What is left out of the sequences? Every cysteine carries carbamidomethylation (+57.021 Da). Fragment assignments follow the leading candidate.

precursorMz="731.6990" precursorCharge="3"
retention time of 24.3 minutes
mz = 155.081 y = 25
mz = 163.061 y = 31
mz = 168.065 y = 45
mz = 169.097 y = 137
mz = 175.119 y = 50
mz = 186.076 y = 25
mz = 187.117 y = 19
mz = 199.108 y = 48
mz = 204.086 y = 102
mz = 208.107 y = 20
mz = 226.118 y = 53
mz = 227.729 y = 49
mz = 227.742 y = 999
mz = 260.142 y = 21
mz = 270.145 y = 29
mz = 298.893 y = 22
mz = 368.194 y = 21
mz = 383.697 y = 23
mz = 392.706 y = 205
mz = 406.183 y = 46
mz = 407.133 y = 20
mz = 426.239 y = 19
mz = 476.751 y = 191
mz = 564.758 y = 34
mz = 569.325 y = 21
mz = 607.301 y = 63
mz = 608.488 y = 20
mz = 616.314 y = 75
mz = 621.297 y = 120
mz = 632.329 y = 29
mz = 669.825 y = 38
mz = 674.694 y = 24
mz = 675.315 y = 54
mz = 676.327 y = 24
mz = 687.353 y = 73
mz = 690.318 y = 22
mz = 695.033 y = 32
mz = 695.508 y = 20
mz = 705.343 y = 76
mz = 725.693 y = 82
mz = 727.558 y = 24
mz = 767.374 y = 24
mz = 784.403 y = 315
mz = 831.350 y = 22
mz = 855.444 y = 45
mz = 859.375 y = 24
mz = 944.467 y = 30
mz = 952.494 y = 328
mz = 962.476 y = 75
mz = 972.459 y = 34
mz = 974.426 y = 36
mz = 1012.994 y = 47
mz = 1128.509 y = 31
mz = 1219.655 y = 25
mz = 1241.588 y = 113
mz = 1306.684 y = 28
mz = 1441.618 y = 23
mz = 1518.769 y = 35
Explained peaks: 952.494 = y9 | 784.403 = y7 | 392.706 = y7++ | 476.751 = y9++ | 169.097 = b2 | 621.297 = b14++ | 1241.588 = b14 | 725.693 = prec-H2O+++ | 705.343 = b16++ | 962.476 = y20++ | 616.314 = y5 | 687.353 = y6 | 675.315 = b8 | 226.118 = internal-PAG | 175.119 = y1 | 199.108 = internal-PT | 1012.994 = y21++ | 406.183 = internal-PGGGH | 855.444 = y8 | 669.825 = b15++ | 974.426 = b11 | 1518.769 = y15 | 564.758 = b13++ | 1128.509 = b13 | 270.145 = b3 | 1306.684 = y13 | 1219.655 = y12 | 155.081 = internal-PG | 767.374 = y7-NH3
First choice: APTPGGGHPDSPGLPAPAGQQQR [99%]
Formula: C93H145N31O31 | Backbone bonds with an ion: 12 of 22

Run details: The protease here was trypsin. Ion dissociation was performed by HCD.